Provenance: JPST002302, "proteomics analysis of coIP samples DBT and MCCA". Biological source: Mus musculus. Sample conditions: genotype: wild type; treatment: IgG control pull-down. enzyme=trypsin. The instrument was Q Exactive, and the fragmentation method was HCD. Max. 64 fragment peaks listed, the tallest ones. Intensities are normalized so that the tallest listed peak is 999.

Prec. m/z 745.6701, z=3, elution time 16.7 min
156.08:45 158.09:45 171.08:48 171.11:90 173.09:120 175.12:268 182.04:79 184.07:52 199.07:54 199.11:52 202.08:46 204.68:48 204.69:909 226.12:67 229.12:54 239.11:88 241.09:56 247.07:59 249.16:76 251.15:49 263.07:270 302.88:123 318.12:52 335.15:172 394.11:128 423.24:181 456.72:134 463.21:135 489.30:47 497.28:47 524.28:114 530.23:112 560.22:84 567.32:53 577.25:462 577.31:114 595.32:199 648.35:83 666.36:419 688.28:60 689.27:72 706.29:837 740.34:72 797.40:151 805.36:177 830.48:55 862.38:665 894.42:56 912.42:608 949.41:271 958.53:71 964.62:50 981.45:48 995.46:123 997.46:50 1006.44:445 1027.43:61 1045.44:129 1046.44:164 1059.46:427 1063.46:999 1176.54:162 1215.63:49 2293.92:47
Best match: TAIHTAAMDM[Oxidation]LGGSGVENQC[Carbamidomethyl]R
Match probability: 99%
Chemical formula: C88H147N29O33S3 | Calculated mass: 2233.9878 Da | Precursor error: +0.3 ppm | Share of listed intensity explained: 81% | Backbone bonds with an ion: 18 of 20 | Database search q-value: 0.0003 | Observed mass: 2233.988 Da
Fragment annotation:
156.08 45 ?
158.09 45 y1-NH3
171.08 48 ?
171.11 90 internal LG
173.09 120 b2
175.12 268 y1
182.04 79 ?
184.07 52 internal GGS-H2O
199.07 54 ?
199.11 52 ?
202.08 46 internal GGS
204.68 48 ?
204.69 909 ?
226.12 67 ?
229.12 54 internal VE
239.11 88 internal HT
241.09 56 ?
247.07 59 internal MD
249.16 76 ?
251.15 49 internal IH
263.07 270 internal DM[Oxidation]
302.88 123 ?
318.12 52 y2-NH3
335.15 172 y2
394.11 128 internal MDM[Oxidation]
423.24 181 b4
456.72 134 b9++
463.21 135 y3
489.30 47 ?
497.28 47 ?
524.28 114 b5
530.23 112 b10++
560.22 84 y4-NH3
567.32 53 a6
577.25 462 y4
577.31 114 b6-H2O
595.32 199 b6
648.35 83 b7-H2O
666.36 419 b7
688.28 60 y5-H2O
689.27 72 y5-NH3
706.29 837 y5
740.34 72 ?
797.40 151 b8
805.36 177 y6
830.48 55 ?
862.38 665 y7
894.42 56 b9-H2O
912.42 608 b9
949.41 271 y8
958.53 71 ?
964.62 50 ?
981.45 48 ?
995.46 123 b10-CH4SO
997.46 50 ?
1006.44 445 y9
1027.43 61 ?
1045.44 129 y10-H2O
1046.44 164 y10-NH3
1059.46 427 b10
1063.46 999 y10
1176.54 162 y11
1215.63 49 ?
2293.92 47 ?